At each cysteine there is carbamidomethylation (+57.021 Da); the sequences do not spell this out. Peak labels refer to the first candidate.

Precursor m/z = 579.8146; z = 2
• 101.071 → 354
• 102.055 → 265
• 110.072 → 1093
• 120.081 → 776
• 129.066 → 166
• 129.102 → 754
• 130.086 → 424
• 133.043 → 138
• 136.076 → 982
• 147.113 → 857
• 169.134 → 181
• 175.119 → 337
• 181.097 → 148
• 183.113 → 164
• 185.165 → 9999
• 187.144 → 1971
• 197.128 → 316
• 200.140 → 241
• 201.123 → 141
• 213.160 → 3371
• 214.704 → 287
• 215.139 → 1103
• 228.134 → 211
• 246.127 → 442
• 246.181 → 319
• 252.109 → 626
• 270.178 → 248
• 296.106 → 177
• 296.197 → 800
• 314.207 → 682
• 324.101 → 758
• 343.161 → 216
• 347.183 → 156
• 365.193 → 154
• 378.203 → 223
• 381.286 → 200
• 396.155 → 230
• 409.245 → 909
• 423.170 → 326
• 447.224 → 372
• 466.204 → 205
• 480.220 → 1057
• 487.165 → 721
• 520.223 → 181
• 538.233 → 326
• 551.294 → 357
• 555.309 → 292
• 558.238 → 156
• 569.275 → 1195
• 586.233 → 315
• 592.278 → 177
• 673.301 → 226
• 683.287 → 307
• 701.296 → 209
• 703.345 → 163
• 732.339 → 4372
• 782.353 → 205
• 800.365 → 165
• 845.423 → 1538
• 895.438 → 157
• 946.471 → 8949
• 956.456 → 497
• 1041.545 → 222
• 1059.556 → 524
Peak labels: a2 (185.165), y7 (946.471), y5 (732.339), b2 (213.160), int(IT-CO) (187.144), y6 (845.423), y4 (569.275), int(IT) (215.139), Imm-Y (136.076), y3 (409.245), y1 (147.113), b3-H2O (296.197), int(YC) (324.101), y1-H2O (129.102), int(YCY) (487.165), b3 (314.207), y8 (1059.556), y1-NH3 (130.086), int(TIYC) (538.233), int(CYV) (423.170), y2 (246.181), int(IT-H2O) (197.128), int(YCYV) (586.233), int(TIY) (378.203), y8-H2O (1041.545), int(YC-CO) (296.106), b7-H2O (895.438), Imm-C(cam) (133.043)
Match: VITIYCYVK
Confidence: 0.99
PTMs: only the fixed ones
Formula: C55H87N11O14S
Matched intensity: 79%
Backbone bonds with an ion: 8 of 8
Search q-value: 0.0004
Observed mass: 1157.615 Da
Order taken from the database: none

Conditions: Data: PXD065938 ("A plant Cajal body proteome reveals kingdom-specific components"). The sample material stems from Nicotiana benthamiana. Conditions of this sample: material: leaf; extract: streptavidin-enriched biotinylated proteins; treatment: biotin labelling; method: Q Exactive HF, top7; pooled peak list. Digestion protease: trypsin. Multiply charged fragments may be listed at their singly charged m/z, since the data were charge-deconvoluted.